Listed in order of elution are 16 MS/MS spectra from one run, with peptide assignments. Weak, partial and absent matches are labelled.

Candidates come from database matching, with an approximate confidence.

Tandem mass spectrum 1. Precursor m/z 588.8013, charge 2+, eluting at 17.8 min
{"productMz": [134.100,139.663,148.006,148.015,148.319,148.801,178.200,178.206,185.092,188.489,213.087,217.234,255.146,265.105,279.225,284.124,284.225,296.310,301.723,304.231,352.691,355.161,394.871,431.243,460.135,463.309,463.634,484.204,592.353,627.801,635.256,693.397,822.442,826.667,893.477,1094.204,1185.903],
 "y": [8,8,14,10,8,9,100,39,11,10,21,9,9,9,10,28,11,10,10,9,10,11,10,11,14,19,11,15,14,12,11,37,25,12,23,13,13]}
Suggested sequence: DPAAETESK[+229.1629]
Assignment confidence: high
Other contenders: none
Mass error: +0.6 ppm | Intensity explained: 34% | Cleavages seen: 6 of 8 | Precursor neutral mass: 1175.588 Da | Residues the ladder does not order: D1-P2, S8-K9
Fragment matches: y2 463.309, y3 592.353, y4 693.397, y5 822.442, y6 893.477, b2 213.087, b3 284.124, b4 355.161, b5 484.204, a2 185.092

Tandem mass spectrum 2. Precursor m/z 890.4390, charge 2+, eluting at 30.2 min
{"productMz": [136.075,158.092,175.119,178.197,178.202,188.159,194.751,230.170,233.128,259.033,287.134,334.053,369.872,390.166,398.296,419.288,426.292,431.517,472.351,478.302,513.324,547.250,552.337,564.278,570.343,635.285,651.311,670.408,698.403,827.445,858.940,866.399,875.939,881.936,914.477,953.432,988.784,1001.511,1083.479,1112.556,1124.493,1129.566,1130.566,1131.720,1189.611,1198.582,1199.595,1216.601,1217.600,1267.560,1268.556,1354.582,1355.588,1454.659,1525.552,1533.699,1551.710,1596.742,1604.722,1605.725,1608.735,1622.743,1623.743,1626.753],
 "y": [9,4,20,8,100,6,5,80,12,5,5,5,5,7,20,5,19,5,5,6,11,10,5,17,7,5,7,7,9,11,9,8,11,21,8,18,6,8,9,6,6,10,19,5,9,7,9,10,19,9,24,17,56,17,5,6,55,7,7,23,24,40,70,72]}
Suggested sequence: [+229.1629]-PVSGQESSQSPYER
Assignment confidence: high
Other contenders: none
Mass error: -0.2 ppm | Intensity explained: 34% | Cleavages seen: 10 of 13 | Precursor neutral mass: 1778.863 Da | Residues the ladder does not order: P1-V2, P11-E13
Fragment matches: y1 175.119, y4 564.278, y5 651.311, y7 866.399, y8 953.432, y11 1267.560, y12 1354.582, b2 426.292, b3 513.324, b4 570.343, b5 698.403, b6 827.445, b7 914.477, b8 1001.511, b9 1129.566, b10 1216.601, y1-NH3 158.092, y2-NH3 287.134, y4-NH3 547.250, b4-H2O 552.337, b10-H2O 1198.582, a2 398.296, a5 670.408, int PYE 390.166, imm. Y 136.075, cleaved tag 230.170, b10-H2O isotope 1199.595

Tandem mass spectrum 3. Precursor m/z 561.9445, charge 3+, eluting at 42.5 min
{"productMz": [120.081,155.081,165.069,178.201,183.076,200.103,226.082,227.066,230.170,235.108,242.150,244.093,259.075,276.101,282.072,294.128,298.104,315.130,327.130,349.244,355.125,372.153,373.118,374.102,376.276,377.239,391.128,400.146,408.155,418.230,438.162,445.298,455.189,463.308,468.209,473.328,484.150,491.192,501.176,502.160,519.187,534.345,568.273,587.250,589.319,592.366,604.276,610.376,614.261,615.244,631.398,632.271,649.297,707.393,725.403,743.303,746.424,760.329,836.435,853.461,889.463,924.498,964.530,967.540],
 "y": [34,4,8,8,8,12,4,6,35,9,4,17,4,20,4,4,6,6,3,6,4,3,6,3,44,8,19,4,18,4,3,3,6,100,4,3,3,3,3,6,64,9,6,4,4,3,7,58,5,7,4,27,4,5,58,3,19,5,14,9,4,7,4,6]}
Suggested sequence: M[+15.9949]QDQLQAQDFSK[+229.1629]
Assignment confidence: high
Other contenders: none
Mass error: -1.2 ppm | Intensity explained: 79% | Cleavages seen: 10 of 11 | Precursor neutral mass: 1682.812 Da | Residues the ladder does not order: M1-Q2
Fragment matches: y1 376.276, y2 463.308, y3 610.376, y4 725.403, y5 853.461, y6 924.498, b2 276.101, b3 391.128, b4 519.187, b5 632.271, b6 760.329, y2-H2O 445.298, y3-H2O 592.366, y4-H2O 707.393, y5-NH3 836.435, y5-H2O++ 418.230, b2-NH3 259.075, b3-CH4SO 327.130, b3-H2O 373.118, b3-NH3 374.102, b4-CH4SO 455.189, b4-H2O 501.176, b4-NH3 502.160, b5-CH4SO 568.273, b5-H2O 614.261, b5-NH3 615.244, b6-NH3 743.303, a4 491.192, a5 604.276, int QA 200.103, int FS 235.108, int QL 242.150, int QD 244.093, int AQD 315.130, int QDQ 372.153, imm. F 120.081, cleaved tag 230.170

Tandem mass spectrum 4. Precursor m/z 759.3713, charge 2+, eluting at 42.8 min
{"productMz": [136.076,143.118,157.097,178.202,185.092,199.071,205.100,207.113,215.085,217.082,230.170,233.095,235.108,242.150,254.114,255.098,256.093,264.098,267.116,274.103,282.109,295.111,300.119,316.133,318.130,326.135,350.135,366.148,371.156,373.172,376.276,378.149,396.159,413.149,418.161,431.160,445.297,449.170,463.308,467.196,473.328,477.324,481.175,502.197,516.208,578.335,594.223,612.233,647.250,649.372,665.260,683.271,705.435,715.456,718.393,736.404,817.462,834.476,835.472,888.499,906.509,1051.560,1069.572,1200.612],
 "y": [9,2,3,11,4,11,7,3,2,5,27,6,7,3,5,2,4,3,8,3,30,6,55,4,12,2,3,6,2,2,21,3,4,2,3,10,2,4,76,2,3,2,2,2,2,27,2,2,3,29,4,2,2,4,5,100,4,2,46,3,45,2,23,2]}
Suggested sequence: DTTMYAVSADSK[+229.1629]
Assignment confidence: high
Other contenders: none
Mass error: -0.1 ppm | Intensity explained: 86% | Cleavages seen: 10 of 11 | Precursor neutral mass: 1516.728 Da | Residues the ladder does not order: D1-T2
Fragment matches: y1 376.276, y2 463.308, y3 578.335, y4 649.372, y5 736.404, y6 835.472, y7 906.509, y8 1069.572, y9 1200.612, b2 217.082, b3 318.130, b4 449.170, b5 612.233, b6 683.271, y2-H2O 445.297, y5-H2O 718.393, y6-H2O 817.462, y7-H2O 888.499, y8-H2O 1051.560, b2-H2O 199.071, b3-H2O 300.119, b4-H2O 431.160, b5-H2O 594.223, b6-H2O 665.260, int TM-CO 205.100, int YA-CO 207.113, int TM-H2O 215.085, int TM 233.095, int YA 235.108, int SAD-H2O 256.093, int MY-CO 267.116, int SAD 274.103, int MY 295.111, int MYA 366.148, int VSAD 373.172, int TMY-H2O 378.149, int TMY 396.159, int TMYA 467.196, imm. Y 136.076, cleaved tag 230.170

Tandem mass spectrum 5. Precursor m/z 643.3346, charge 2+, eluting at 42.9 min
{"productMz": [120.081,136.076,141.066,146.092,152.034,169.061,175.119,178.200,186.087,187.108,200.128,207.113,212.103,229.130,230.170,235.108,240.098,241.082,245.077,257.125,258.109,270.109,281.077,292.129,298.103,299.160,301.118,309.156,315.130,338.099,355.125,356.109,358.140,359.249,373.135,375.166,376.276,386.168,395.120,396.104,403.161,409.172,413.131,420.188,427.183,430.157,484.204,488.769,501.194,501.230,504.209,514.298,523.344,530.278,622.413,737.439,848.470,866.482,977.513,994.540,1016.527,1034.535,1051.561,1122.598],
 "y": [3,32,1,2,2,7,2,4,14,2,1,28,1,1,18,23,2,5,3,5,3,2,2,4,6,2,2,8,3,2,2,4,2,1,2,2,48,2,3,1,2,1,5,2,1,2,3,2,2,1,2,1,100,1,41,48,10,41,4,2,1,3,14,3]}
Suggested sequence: YAGQEDVFK[+229.1629]
Assignment confidence: high
Other contenders: none
Mass error: -0.5 ppm | Intensity explained: 85% | Cleavages seen: 8 of 8 | Precursor neutral mass: 1284.655 Da | Residues the ladder does not order: none
Fragment matches: y1 376.276, y2 523.344, y3 622.413, y4 737.439, y5 866.482, y6 994.540, y7 1051.561, y8 1122.598, b2 235.108, b3 292.129, b4 420.188, y1-NH3 359.249, y5-H2O 848.470, y6-NH3 977.513, y6-H2O++ 488.769, y7-NH3 1034.535, b4-NH3 403.161, a2 207.113, int GQ 186.087, int QE-H2O 240.098, int ED 245.077, int AGQ 257.125, int QE 258.109, int GQE 315.130, int QED-H2O 355.125, int QED 373.135, int AGQE 386.168, int GQED 430.157, imm. F 120.081, imm. Y 136.076, cleaved tag 230.170

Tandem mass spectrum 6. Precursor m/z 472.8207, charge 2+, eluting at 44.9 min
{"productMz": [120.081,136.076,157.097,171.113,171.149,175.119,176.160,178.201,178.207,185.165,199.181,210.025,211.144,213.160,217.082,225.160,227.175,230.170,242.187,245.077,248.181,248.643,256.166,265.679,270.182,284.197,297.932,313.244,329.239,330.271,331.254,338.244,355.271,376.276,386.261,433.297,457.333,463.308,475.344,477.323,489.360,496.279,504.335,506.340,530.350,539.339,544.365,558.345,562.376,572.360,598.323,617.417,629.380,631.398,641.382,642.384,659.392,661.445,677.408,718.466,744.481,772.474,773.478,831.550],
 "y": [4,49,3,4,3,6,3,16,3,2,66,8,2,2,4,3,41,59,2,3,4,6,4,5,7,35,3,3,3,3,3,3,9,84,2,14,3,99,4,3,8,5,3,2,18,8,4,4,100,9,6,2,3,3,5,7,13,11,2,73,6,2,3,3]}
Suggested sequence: LLGVVSK[+229.1629]
Assignment confidence: high
Other contenders: none
Mass error: -0.1 ppm | Intensity explained: 67% | Cleavages seen: 6 of 6 | Precursor neutral mass: 943.627 Da | Residues the ladder does not order: none
Fragment matches: y1 376.276, y2 463.308, y3 562.376, y4 661.445, y5 718.466, y6 831.550, b2 227.175, b3 284.197, y3-H2O 544.365, a2 199.181, int GV 157.097, int LG 171.113, int GVV 256.166, int LGV 270.182, cleaved tag 230.170

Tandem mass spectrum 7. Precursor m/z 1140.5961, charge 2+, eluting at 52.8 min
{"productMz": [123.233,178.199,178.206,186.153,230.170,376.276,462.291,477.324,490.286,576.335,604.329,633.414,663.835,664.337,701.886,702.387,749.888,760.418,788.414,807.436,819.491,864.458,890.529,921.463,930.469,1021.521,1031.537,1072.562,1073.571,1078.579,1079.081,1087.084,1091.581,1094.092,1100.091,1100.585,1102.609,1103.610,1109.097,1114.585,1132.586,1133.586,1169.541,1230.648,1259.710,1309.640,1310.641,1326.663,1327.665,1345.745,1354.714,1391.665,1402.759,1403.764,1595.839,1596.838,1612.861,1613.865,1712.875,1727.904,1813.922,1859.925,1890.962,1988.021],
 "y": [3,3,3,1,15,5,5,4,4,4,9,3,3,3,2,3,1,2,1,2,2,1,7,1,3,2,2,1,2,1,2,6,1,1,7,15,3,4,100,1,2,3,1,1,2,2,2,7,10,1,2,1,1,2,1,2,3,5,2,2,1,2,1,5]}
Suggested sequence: [+229.1629]-PYNPSM[+15.9949]SRPDAWGVTK[+229.1629]
Assignment confidence: high
Other contenders: none
Mass error: +0.1 ppm | Intensity explained: 31% | Cleavages seen: 10 of 15 | Precursor neutral mass: 2279.178 Da | Residues the ladder does not order: P1-Y2, P4-S5, S7-R8, P9-D10, G13-V14
Fragment matches: y1 376.276, y2 477.324, y4 633.414, y5 819.491, y6 890.529, y8 1102.609, y10 1345.745, b2 490.286, b3 604.329, b5 788.414, y13-CH4SO 1612.861, b8-CH4SO 1114.585, b10-CH4SO 1326.663, a2 462.291, a3 576.335, a5 760.418, cleaved tag 230.170, b10-CH4SO isotope 1327.665, y13-CH4SO isotope 1613.865

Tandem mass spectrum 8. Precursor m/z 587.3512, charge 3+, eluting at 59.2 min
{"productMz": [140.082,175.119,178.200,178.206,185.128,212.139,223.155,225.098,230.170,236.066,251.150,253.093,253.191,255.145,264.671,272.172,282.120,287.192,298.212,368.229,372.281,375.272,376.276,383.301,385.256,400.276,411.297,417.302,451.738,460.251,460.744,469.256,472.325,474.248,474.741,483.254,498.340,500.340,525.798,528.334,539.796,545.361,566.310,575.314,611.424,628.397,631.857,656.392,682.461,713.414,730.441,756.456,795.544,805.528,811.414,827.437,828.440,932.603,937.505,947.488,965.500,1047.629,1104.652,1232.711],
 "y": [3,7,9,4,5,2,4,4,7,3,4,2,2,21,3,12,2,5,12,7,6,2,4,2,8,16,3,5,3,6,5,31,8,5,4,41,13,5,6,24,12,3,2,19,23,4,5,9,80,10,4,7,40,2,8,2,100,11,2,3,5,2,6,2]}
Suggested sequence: [+229.1629]-GLQQGDHLALILPR
Assignment confidence: high
Other contenders: none
Mass error: +0.6 ppm | Intensity explained: 83% | Cleavages seen: 13 of 13 | Precursor neutral mass: 1759.032 Da | Specificity: one end was not made by the enzyme | Residues the ladder does not order: none
Fragment matches: y1 175.119, y2 272.172, y3 385.256, y4 498.340, y5 611.424, y6 682.461, y7 795.544, y8 932.603, y9 1047.629, y10 1104.652, y11 1232.711, b1 287.192, b2 400.276, b3 528.334, b4 656.392, b5 713.414, b6 828.440, b7 965.500, b7++ 483.254, b8++ 539.796, b9++ 575.314, b10++ 631.857, y2-NH3 255.145, y3-NH3 368.229, b6-NH3 811.414, b7-H2O 947.488, b7-H2O++ 474.248, b7-NH3++ 474.741, b9-H2O++ 566.310, a2 372.281, a3 500.340, a4 628.397, a7 937.505, int LA 185.128, int HL-CO 223.155, int DH-CO 225.098, int HL 251.150, int DH 253.093, int LAL 298.212, int LALI 411.297, cleaved tag 230.170

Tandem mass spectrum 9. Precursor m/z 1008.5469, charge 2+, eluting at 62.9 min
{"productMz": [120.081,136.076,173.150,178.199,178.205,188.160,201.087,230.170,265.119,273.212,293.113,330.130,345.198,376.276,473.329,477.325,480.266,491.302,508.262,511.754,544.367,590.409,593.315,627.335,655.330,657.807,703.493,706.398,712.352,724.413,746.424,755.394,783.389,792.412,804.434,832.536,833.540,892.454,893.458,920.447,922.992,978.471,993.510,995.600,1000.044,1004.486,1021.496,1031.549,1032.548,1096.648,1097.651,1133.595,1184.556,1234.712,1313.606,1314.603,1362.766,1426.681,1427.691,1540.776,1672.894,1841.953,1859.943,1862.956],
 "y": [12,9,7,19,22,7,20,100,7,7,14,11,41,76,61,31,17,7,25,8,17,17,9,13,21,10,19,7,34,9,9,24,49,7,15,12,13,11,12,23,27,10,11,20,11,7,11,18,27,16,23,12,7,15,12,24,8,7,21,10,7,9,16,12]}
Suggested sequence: [+229.1629]-DYFGAHTYELLTK[+229.1629]
Assignment confidence: high
Other contenders: none
Mass error: +1.1 ppm | Intensity explained: 55% | Cleavages seen: 12 of 12 | Precursor neutral mass: 2015.079 Da | Residues the ladder does not order: none
Fragment matches: y1 376.276, y2 477.325, y3 590.409, y4 703.493, y5 832.536, y6 995.600, y7 1096.648, b1 345.198, b2 508.262, b3 655.330, b4 712.352, b5 783.389, b6 920.447, b7 1021.496, b8 1184.556, b9 1313.606, b10 1426.681, a2 480.266, a3 627.335, a5 755.394, a6 892.454, prec-NH3++ 1000.044, int TY 265.119, int YE 293.113, imm. F 120.081, imm. Y 136.076, cleaved tag 230.170, a6 isotope 893.458

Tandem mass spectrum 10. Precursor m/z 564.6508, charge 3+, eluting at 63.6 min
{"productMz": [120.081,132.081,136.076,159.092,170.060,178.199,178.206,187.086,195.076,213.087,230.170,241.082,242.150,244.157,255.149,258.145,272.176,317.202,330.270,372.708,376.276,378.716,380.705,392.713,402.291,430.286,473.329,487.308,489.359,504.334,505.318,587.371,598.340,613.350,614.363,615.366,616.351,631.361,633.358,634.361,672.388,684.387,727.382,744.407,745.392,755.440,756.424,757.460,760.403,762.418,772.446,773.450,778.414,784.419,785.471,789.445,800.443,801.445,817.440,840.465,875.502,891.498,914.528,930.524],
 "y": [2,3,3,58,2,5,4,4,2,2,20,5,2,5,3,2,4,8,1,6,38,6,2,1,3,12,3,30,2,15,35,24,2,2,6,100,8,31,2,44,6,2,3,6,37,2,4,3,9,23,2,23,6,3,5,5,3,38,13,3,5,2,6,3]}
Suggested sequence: [+229.1629]-SLGQW[+15.9949]LQEEK[+229.1629]
Assignment confidence: medium
Other contenders: none
Precursor neutral mass: 1690.931 Da
Fragment matches: y1 376.276, y2 505.318, y3 634.361, y4 762.418, y5 875.502, b1 317.202, b2 430.286, b3 487.308, b4 615.366, b5 817.440, b6 930.524, y2-H2O++ 244.157, y3-H2O 616.351, y4-H2O 744.407, y4-NH3 745.392, y4-H2O++ 372.708, b4-NH3 598.340, a2 402.291, a4 587.371, a5 789.445, int LQ 242.150, imm. W 159.092, cleaved tag 230.170

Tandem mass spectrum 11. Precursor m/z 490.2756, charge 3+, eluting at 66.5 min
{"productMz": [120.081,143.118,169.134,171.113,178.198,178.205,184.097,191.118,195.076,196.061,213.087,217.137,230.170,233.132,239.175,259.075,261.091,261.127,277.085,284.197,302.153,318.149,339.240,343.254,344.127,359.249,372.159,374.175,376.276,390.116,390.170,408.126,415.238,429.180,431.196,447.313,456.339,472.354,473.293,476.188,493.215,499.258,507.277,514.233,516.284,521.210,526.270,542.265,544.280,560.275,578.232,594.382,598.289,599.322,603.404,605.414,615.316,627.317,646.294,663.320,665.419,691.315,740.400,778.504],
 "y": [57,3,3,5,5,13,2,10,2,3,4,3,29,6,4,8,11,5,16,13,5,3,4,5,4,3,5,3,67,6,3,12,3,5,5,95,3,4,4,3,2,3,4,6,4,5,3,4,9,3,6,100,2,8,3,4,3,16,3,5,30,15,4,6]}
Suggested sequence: LGLMEM[+15.9949]IAFAK[+229.1629]
Assignment confidence: fairly high
Other contenders: LGLM[+15.9949]EMIAFAK[+229.1629] - very low
These differ only in where the modification sits.
Mass error: +1.2 ppm | Intensity explained: 80% | Cleavages seen: 9 of 10 | Precursor neutral mass: 1467.805 Da | Residues the ladder does not order: L1-G2
Fragment matches, assuming the first: y1 376.276, y2 447.313, y3 594.382, y4 665.419, y5 778.504, b2 171.113, b3 284.197, b4 415.238, b5 544.280, b6 691.315, y1-NH3 359.249, b5-H2O 526.270, b6-CH4SO 627.317, b7-CH4SO 740.400, a2 143.118, a5 516.284, a6 663.320, int M[+15.9949]I-CO 233.132, int EM[+15.9949]-H2O 259.075, int ME 261.091, int M[+15.9949]I 261.127, int EM[+15.9949] 277.085, int GLM 302.153, int EM[+15.9949]I-H2O 372.159, int LME 374.175, int MEM[+15.9949]-H2O 390.116, int EM[+15.9949]I 390.170, int MEM[+15.9949] 408.126, int GLME 431.196, int LMEM[+15.9949] 521.210, imm. F 120.081, cleaved tag 230.170

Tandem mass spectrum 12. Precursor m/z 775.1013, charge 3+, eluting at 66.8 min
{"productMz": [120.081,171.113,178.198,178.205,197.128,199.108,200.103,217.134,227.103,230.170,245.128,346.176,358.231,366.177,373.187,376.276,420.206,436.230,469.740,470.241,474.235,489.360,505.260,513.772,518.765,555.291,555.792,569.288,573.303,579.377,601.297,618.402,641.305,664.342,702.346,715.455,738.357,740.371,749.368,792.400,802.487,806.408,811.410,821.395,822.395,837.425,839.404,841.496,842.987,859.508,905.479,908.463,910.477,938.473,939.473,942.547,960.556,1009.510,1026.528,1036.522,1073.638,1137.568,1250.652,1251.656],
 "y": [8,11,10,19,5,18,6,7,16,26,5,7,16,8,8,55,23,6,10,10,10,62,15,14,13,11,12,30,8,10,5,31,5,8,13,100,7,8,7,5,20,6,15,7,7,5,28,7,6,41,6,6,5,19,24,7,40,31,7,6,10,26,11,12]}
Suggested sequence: TPFQVEHVAQLLTGSPELK[+229.1629]
Assignment confidence: high
Other contenders: none
Mass error: +1.5 ppm | Intensity explained: 81% | Cleavages seen: 17 of 18 | Precursor neutral mass: 2322.282 Da | Residues the ladder does not order: T1-P2
Fragment matches: y1 376.276, y2 489.360, y3 618.402, y4 715.455, y4++ 358.231, y5 802.487, y6 859.508, y7 960.556, y8 1073.638, b2 199.108, b3 346.176, b4 474.235, b5 573.303, b6 702.346, b7 839.404, b7++ 420.206, b8 938.473, b8++ 469.740, b9 1009.510, b9++ 505.260, b10 1137.568, b10++ 569.288, b11 1250.652, y6-H2O 841.496, y7-H2O 942.547, b5-H2O 555.291, b7-H2O 821.395, a2 171.113, a7 811.410, a8 910.477, int AQ 200.103, int PF-CO 217.134, int PE 227.103, int PF 245.128, int VEH 366.177, int PFQ 373.187, int HVAQ 436.230, int PFQVE 601.297, int PFQVEH 738.357, imm. F 120.081, cleaved tag 230.170, b8++ isotope 470.241, b11 isotope 1251.656

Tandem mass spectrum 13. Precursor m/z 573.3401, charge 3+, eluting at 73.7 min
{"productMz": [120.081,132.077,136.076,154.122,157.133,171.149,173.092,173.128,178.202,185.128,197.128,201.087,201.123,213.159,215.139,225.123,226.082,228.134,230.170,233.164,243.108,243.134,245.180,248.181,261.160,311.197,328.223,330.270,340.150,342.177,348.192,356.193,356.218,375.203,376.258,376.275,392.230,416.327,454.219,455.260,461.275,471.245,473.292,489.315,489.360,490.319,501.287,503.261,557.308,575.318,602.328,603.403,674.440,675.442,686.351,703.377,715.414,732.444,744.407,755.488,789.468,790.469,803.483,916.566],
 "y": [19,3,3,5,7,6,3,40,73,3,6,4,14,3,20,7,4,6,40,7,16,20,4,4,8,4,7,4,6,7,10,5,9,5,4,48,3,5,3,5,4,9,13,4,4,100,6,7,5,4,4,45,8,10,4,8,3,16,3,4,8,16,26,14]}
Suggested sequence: SIFLNQVLAEINK[+229.1629]
Assignment confidence: high
Other contenders: none
Mass error: +0.4 ppm | Intensity explained: 70% | Cleavages seen: 11 of 12 | Precursor neutral mass: 1716.998 Da | Residues the ladder does not order: S1-I2
Fragment matches: y1 376.275, y2 490.319, y3 603.403, y4 732.444, y5 803.483, y6 916.566, b2 201.123, b3 348.192, b4 461.275, b5 575.318, b6 703.377, y2-NH3 473.292, y4-NH3 715.414, b5-H2O 557.308, b6-NH3 686.351, a2 173.128, int LA-CO 157.133, int AE-CO 173.092, int LA 185.128, int AE 201.087, int VL 213.159, int EI-CO 215.139, int EI-H2O 225.123, int LN 228.134, int IF-CO 233.164, int NQ 243.108, int EI 243.134, int IF 261.160, int NQV 342.177, int LNQ 356.193, int FLN 375.203, int LNQV 455.260, int FLNQ 503.261, imm. F 120.081, cleaved tag 230.170

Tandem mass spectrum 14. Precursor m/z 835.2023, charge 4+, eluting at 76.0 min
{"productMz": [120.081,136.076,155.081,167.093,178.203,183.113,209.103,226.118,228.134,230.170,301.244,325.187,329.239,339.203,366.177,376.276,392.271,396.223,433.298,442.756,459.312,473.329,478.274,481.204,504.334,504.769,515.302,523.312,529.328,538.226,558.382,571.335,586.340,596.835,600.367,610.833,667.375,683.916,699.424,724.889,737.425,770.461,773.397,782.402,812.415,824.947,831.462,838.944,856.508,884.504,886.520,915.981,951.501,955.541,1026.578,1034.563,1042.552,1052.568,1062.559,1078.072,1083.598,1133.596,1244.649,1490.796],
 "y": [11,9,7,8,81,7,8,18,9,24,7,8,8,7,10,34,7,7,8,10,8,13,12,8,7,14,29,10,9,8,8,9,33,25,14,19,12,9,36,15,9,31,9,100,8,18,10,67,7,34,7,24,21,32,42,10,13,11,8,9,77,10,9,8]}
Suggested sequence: [+229.1629]-VADALANAAGHLDDLPGALSALSDLHAH[+15.9949]K[+229.1629]
Assignment confidence: fairly high
Other contenders: none
Mass error: -0.9 ppm | Intensity explained: 70% | Cleavages seen: 22 of 28 | Precursor neutral mass: 3336.780 Da | Residues the ladder does not order: A2-D3, P16-G17, L19-L22, S23-D24
Fragment matches: y1 376.276, y2 529.328, y3 600.367, y4 737.425, y7 1052.568, y14++ 831.462, b1 329.239, b3 515.302, b4 586.340, b5 699.424, b6 770.461, b7 884.504, b8 955.541, b9 1026.578, b10 1083.598, b11++ 610.833, b12++ 667.375, b13++ 724.889, b14++ 782.402, b15++ 838.944, b17++ 915.981, b18++ 951.501, b24++ 1244.649, y7-H2O 1034.563, b14-H2O++ 773.397, b20-H2O++ 1042.552, b21-H2O++ 1078.072, a1 301.244, a7 856.508, int PG 155.081, int HA 209.103, int PGA 226.118, int LPGA 339.203, int HLD 366.177, int HLDD 481.204, cleaved tag 230.170

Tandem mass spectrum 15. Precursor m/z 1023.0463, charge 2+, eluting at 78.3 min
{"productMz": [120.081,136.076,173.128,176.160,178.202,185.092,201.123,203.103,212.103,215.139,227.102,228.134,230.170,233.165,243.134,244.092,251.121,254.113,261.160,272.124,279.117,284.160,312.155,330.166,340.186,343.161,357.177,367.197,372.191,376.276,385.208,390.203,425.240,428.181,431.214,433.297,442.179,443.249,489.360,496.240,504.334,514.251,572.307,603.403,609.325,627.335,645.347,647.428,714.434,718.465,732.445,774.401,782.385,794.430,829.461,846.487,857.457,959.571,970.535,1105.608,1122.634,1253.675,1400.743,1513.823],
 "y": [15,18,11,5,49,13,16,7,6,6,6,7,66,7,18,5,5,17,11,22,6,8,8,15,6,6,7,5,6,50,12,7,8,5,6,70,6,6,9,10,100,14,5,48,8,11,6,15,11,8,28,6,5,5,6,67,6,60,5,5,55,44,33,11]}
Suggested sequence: TTSLELFMYLNEVAGK[+229.1629]
Assignment confidence: high
Other contenders: none
Mass error: +1.3 ppm | Intensity explained: 83% | Cleavages seen: 12 of 15 | Precursor neutral mass: 2044.078 Da | Residues the ladder does not order: S3-E5
Fragment matches: y1 376.276, y2 433.297, y3 504.334, y4 603.403, y5 732.445, y6 846.487, y7 959.571, y8 1122.634, y9 1253.675, y9++ 627.335, y10 1400.743, y11 1513.823, b2 203.103, b6 645.347, y5-H2O 714.434, y6-NH3 829.461, y8-NH3 1105.608, b2-H2O 185.092, b3-H2O 272.124, b4-H2O 385.208, b5-H2O 514.251, b7-H2O 774.401, int SL-CO 173.128, int SL 201.123, int LE-CO 215.139, int LN 228.134, int LF-CO 233.165, int LE 243.134, int NE 244.092, int FM-CO 251.121, int LF 261.160, int FM 279.117, int SLE-H2O 312.155, int SLE 330.166, int NEV 343.161, int LNE 357.177, int ELF-H2O 372.191, int ELF 390.203, int TSLE 431.214, int FMY 442.179, int SLEL 443.249, imm. F 120.081, imm. Y 136.076, cleaved tag 230.170

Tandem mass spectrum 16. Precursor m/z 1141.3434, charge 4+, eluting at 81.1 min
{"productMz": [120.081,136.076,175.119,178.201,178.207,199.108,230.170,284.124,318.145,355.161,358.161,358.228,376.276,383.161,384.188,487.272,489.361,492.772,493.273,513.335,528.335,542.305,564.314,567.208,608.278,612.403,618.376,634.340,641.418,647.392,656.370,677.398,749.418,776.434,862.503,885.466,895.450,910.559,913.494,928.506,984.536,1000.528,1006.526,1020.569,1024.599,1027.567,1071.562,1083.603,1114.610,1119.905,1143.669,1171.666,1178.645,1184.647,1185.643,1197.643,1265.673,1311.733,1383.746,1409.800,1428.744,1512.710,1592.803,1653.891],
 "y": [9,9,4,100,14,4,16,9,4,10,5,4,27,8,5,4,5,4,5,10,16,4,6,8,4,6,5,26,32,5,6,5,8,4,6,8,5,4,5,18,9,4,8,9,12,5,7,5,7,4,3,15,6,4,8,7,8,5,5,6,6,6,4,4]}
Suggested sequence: [+229.1629]-QLGIPTANFPEQVVDNLPADVSTGIYYGWASVGSGDVHK[+229.1629] with an M+2 precursor
Assignment confidence: fairly high
Other contenders: none
Intensity explained: 39% | Cleavages seen: 14 of 38 | Precursor neutral mass: 4561.344 Da (M+2 peak) | Residues the ladder does not order: L2-G3, P5-A7, P10-Y27, G28-W29, G33-D36
Fragment matches: y1 376.276, y2 513.335, y3 612.403, y7 928.506, y8 1027.567, y9 1114.610, y10 1185.643, y12 1428.744, b1 358.228, b3 528.335, b4 641.418, b7 910.559, b8 1024.599, b9 1171.666, a9 1143.669, int PAD 284.124, int PEQ 355.161, int PTAN 384.188, imm. F 120.081, imm. Y 136.076, cleaved tag 230.170

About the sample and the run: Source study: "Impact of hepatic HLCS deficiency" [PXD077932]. Organism: Mus musculus. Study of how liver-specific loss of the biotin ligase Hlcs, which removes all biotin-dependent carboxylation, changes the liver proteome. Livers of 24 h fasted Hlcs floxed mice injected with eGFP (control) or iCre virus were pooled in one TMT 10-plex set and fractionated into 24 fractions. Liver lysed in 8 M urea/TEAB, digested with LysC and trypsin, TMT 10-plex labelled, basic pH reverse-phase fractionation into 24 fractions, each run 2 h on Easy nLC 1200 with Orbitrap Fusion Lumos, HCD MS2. Conditions of this sample: run type: fraction series; material: liver; genotype: Hlcs floxed; time: 24 h fasted; tmt mix: eGFP-injected control and iCre-injected Hlcs liver knockout; fraction: 8. Protease used: trypsin. Tandem mass spectra were obtained on Orbitrap Fusion Lumos by means of HCD fragmentation.